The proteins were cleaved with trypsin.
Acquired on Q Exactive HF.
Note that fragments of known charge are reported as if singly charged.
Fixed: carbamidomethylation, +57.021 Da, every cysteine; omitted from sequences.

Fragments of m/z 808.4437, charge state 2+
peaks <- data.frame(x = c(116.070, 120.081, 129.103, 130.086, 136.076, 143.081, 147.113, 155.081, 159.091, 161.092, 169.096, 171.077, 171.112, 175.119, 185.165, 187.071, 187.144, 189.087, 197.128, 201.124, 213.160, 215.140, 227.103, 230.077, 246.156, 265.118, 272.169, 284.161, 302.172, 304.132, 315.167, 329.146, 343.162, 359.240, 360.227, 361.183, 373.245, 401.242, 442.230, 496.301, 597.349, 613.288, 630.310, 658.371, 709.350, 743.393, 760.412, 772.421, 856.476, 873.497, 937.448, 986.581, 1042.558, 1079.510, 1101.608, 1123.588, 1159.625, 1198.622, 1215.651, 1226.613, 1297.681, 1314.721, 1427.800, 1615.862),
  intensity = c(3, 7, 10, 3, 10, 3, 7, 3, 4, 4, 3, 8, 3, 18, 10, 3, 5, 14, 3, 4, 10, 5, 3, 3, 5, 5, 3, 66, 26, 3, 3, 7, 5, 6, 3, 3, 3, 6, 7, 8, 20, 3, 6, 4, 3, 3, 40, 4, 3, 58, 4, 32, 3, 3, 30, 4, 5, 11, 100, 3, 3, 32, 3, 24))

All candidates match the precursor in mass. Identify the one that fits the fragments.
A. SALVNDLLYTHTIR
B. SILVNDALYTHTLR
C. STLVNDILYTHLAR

It is C, STLVNDILYTHLAR. The matched b and y ions number 1 for A, 2 for B and 18 for C.

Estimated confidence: confident
Labelled peaks:
1215.651  y10
284.161  b3-H2O
873.497  y7
760.412  y6
986.581  y8
1314.721  y11
1101.608  y9
302.172  b3
597.349  y5
175.119  y1
189.087  b2
1198.622  y10-NH3
136.076  immonium Y
185.165  int. LV-CO
213.160  int. LV
496.301  y4
171.077  b2-H2O
442.230  int. LVND
329.146  int. VND
630.310  b6
359.240  y3
401.242  b4
246.156  y2
187.144  int. TL-CO
265.118  int. YT
343.162  int. NDI
215.140  int. TL
161.092  a2
373.245  a4
197.128  int. TL-H2O
230.077  int. ND
1427.800  y12
613.288  b6-NH3
856.476  b8
743.393  b7